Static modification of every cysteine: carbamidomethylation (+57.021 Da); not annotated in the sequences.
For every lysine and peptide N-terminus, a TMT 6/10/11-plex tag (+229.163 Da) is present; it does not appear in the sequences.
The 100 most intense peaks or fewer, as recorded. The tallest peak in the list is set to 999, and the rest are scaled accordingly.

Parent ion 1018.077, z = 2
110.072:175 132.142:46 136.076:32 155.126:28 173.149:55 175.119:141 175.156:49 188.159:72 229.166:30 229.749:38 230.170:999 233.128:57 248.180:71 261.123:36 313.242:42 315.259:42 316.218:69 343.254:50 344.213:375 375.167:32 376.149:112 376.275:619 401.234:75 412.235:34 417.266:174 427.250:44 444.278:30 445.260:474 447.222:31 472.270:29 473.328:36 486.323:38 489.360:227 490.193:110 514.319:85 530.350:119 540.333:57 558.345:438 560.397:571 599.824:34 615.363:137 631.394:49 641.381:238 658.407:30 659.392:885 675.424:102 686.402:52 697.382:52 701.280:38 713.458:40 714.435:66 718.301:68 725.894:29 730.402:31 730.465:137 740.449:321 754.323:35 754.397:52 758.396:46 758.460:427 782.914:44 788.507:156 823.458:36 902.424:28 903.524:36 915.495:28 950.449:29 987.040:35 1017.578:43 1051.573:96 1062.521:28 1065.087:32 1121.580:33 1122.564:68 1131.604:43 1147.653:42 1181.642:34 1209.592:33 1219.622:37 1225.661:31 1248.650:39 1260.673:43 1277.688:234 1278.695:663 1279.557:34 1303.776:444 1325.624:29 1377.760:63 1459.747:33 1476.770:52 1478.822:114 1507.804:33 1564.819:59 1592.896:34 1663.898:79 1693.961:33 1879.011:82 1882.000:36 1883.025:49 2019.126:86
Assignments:
- 376.275: y1+
- 489.360: y2+
- 560.397: y3+
- 675.424: y4+
- 788.507: y5+
- 1277.688: y9+
- 344.213: b1+
- 445.260: b2+
- 558.345: b3+
- 659.392: b4+
- 758.460: b5+
- 1260.673: y9-NH3+
- 730.402: y11-H2O++
- 427.250: b2-H2O+
- 540.333: b3-H2O+
- 641.381: b4-H2O+
- 740.449: b5-H2O+
- 316.218: a1+
- 417.266: a2+
- 530.350: a3+
- 631.394: a4+
- 730.465: a5+
- 233.128: internal PY-CO
- 261.123: internal PY
- 375.167: internal PYN
- 490.193: internal PYND
- 718.301: internal PYNDLD
- 136.076: imm. Y
- 230.170: whole tag
First choice: NTITVPYNDLDALK 0.99
Formula: C86[13C]8H153N19[15N]2O28
Calculated monoisotopic mass: 2034.1403 Da
Explained intensity: 61%
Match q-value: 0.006
Neutral mass: 2034.139 Da

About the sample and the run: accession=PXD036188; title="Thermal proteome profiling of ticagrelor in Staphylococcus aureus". The specimen is from Staphylococcus aureus. Experimental condition: tmt mix: ticagrelor doses and temperatures (2D thermal proteome profiling). Proteins were cut into peptides with trypsin. Run on Q Exactive.